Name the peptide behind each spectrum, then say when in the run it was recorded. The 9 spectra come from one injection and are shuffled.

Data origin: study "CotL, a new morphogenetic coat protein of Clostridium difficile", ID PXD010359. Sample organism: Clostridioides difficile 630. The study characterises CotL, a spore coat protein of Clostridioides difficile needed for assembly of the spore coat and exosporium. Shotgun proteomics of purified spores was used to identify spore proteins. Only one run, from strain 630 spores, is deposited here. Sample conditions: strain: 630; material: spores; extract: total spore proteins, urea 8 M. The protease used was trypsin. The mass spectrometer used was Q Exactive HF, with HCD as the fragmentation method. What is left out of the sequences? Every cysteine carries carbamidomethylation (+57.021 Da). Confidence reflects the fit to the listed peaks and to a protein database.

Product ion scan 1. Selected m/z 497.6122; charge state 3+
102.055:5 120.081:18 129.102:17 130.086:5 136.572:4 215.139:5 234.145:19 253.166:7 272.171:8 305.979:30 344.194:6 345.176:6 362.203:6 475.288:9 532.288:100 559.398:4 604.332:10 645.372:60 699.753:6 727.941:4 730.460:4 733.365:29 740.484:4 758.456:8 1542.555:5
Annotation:
- 234.145: y2
- 362.203: y3
- 475.288: y4
- 604.332: y5
- 532.288: b4
- 645.372: b5
- 758.456: b6
- 129.102: y1-H2O
- 130.086: y1-NH3
- 344.194: y3-H2O
- 345.176: y3-NH3
- 253.166: b2-NH3
- 730.460: a6
- 102.055: immonium E
- 120.081: immonium F
Best candidate: LRFDILEEIQSK
Match probability: 99%
Runners-up: none found
Eluted at 82.1 min

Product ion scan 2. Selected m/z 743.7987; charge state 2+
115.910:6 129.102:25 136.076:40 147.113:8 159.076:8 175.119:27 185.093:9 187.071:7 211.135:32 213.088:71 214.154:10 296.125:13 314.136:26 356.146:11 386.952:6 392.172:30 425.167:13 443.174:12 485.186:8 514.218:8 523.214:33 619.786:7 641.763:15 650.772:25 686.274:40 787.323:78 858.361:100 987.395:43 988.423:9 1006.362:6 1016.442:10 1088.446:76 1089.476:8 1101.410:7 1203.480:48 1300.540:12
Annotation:
- 175.119: y1
- 392.172: y3
- 523.214: y4
- 686.274: y5
- 787.323: y6
- 858.361: y7
- 987.395: y8
- 1088.446: y9
- 1203.480: y10
- 1300.540: y11
- 650.772: y11++
- 187.071: b2
- 641.763: y11-H2O++
- 159.076: a2
- 185.093: internal PD-CO
- 213.088: internal PD
- 296.125: internal PDT-H2O
- 314.136: internal PDT
- 514.218: internal PDTEA
- 136.076: immonium Y
Best candidate: GEPDTEATYMGCR
Match probability: 99%
Runners-up: none found
Eluted at 33.3 min

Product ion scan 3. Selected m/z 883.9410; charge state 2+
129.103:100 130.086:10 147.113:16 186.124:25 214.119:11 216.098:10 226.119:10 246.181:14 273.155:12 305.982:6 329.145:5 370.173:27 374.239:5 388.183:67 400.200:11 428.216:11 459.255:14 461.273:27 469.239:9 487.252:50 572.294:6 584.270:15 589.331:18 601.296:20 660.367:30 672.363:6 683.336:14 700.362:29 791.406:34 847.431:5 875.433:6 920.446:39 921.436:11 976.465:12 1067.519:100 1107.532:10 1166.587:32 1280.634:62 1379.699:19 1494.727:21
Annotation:
- 147.113: y1
- 246.181: y2
- 374.239: y3
- 461.273: y4
- 589.331: y5
- 660.367: y6
- 791.406: y7
- 920.446: y8
- 1067.519: y9
- 1166.587: y10
- 1280.634: y11
- 1379.699: y12
- 1494.727: y13
- 273.155: b3
- 388.183: b4
- 487.252: b5
- 601.296: b6
- 700.362: b7
- 847.431: b8
- 976.465: b9
- 129.103: y1-H2O
- 130.086: y1-NH3
- 370.173: b4-H2O
- 469.239: b5-H2O
- 584.270: b6-NH3
- 683.336: b7-NH3
- 459.255: a5
- 672.363: a7
- 875.433: precursor-NH3++
- 186.124: internal GK
- 214.119: internal VN
- 216.098: internal QS
- 329.145: internal DVN
- 428.216: internal DVNV
Best candidate: SGKDVNVFEMAQSQVK
Match probability: 99%
Runners-up: none found
Eluted at 58.8 min

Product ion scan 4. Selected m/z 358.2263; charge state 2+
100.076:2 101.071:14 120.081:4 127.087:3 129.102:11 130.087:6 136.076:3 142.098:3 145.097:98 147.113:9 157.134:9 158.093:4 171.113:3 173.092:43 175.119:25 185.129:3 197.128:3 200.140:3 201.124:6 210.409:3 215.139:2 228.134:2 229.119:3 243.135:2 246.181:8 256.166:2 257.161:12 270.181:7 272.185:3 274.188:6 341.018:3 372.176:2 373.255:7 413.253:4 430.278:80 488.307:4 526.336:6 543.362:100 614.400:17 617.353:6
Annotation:
- 175.119: y1
- 274.188: y2
- 373.255: y3
- 430.278: y4
- 543.362: y5
- 272.185: y5++
- 614.400: y6
- 173.092: b2
- 158.093: y1-NH3
- 257.161: y2-NH3
- 413.253: y4-NH3
- 526.336: y5-NH3
- 145.097: a2
- 157.134: internal AL-CO
- 171.113: internal LG
- 185.129: internal AL
- 256.166: internal GVV
- 270.181: internal LGV
Best candidate: TALGVVR
Match probability: 99%
Runners-up: none found
Eluted at 31.0 min

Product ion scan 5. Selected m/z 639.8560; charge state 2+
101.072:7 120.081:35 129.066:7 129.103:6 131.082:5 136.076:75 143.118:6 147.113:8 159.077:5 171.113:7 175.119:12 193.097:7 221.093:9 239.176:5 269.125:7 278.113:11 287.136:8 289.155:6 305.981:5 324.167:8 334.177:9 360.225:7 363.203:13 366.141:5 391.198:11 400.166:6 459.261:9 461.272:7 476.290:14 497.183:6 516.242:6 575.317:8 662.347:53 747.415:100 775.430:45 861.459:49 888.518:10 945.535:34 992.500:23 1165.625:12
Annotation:
- 147.113: y1
- 360.225: y3
- 461.272: y4
- 575.317: y5
- 662.347: y6
- 775.430: y7
- 888.518: y8
- 945.535: y9
- 1165.625: y11
- 171.113: b2
- 334.177: b3
- 391.198: b4
- 129.103: y1-H2O
- 143.118: a2
- 363.203: a4
- 193.097: internal GY-CO
- 221.093: internal GY
- 278.113: internal GYG
- 136.076: immonium Y
Best candidate: LGYGLISNTNVK
Match probability: 99%
Runners-up: none found
Likely co-fragmented peptide: GAGTMNPNTFLR [z=2] - b2 129.066, y1 175.119, b4 287.136, y6 747.415, y7 861.459, y8 992.500
Eluted at 57.0 min

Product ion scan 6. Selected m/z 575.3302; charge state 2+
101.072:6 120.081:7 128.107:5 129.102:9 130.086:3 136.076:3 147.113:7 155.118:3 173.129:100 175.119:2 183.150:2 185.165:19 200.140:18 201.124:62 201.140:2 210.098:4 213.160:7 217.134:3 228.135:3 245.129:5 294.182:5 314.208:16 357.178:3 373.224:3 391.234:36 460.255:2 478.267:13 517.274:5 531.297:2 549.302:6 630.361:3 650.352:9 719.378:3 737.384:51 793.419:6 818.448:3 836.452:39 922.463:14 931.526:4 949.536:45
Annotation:
- 147.113: y1
- 294.182: y2
- 391.234: y3
- 478.267: y4
- 549.302: y5
- 650.352: y6
- 737.384: y7
- 836.452: y8
- 949.536: y9
- 201.124: b2
- 314.208: b3
- 129.102: y1-H2O
- 130.086: y1-NH3
- 373.224: y3-H2O
- 460.255: y4-H2O
- 531.297: y5-H2O
- 719.378: y7-H2O
- 818.448: y8-H2O
- 931.526: y9-H2O
- 173.129: a2
- 185.165: internal VI-CO
- 213.160: internal VI
- 217.134: internal PF-CO
- 245.129: internal PF
- 357.178: internal TASP
- 120.081: immonium F
Best candidate: TVIVSTASPFK
Match probability: 99%
Runners-up: none found
Eluted at 56.3 min

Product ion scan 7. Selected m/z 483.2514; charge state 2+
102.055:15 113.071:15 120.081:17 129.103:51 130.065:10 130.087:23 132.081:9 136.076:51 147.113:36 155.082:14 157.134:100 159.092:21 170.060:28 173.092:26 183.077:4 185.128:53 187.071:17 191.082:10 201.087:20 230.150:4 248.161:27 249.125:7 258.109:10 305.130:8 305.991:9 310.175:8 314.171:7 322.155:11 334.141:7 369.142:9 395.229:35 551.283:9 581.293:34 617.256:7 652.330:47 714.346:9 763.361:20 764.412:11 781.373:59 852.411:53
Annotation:
- 147.113: y1
- 248.161: y2
- 395.229: y3
- 581.293: y5
- 652.330: y6
- 781.373: y7
- 852.411: y8
- 185.128: b2
- 314.171: b3
- 129.103: y1-H2O
- 130.087: y1-NH3
- 230.150: y2-H2O
- 763.361: y7-H2O
- 157.134: a2
- 173.092: internal AE-CO
- 183.077: internal AE-H2O
- 187.071: internal GE
- 201.087: internal AE
- 249.125: internal FT
- 258.109: internal EAG
- 334.141: internal GEF
- 102.055: immonium E
- 120.081: immonium F
Best candidate: LAEAGEFTK
Match probability: 99%
Runners-up: none found
Eluted at 30.8 min

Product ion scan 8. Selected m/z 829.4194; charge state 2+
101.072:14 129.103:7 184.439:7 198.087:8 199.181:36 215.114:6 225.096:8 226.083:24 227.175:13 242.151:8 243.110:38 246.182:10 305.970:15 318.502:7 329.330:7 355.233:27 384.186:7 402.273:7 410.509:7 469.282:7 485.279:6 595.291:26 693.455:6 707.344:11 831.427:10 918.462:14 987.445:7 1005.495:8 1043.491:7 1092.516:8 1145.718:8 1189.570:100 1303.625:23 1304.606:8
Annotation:
- 246.182: y2
- 402.273: y4
- 831.427: y8
- 918.462: y9
- 1005.495: y10
- 1092.516: y11
- 1189.570: y12
- 595.291: y12++
- 1303.625: y13
- 227.175: b2
- 355.233: b3
- 469.282: b4
- 129.103: y1-H2O
- 707.344: y14-H2O++
- 199.181: a2
- 215.114: internal QN-CO
- 242.151: internal IQ
- 243.110: internal QN
- 101.072: immonium Q
Best candidate: LIQNPSSSGNEEGVVK
Match probability: 99%
Runners-up: none found
Eluted at 34.8 min

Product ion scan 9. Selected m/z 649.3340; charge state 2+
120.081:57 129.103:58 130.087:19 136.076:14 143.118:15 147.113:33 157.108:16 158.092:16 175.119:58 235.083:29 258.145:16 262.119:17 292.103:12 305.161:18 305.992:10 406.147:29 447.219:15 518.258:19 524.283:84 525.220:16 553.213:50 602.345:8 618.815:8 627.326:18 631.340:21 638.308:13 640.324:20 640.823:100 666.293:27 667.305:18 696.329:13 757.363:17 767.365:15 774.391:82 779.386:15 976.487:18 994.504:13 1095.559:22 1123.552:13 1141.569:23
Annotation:
- 175.119: y1
- 524.283: y4
- 696.329: y6
- 767.365: y7
- 994.504: y9
- 1141.569: y10
- 602.345: b5
- 774.391: b7
- 976.487: b9
- 1123.552: b10
- 157.108: y1-H2O
- 158.092: y1-NH3
- 305.161: y2-NH3
- 757.363: b7-NH3
- 1095.559: a10
- 640.324: precursor-H2O++
- 640.823: precursor-NH3++
- 262.119: internal FN
- 120.081: immonium F
Best candidate: RFNLAGDTTFR
Match probability: 99%
Runners-up: none found
Eluted at 47.0 min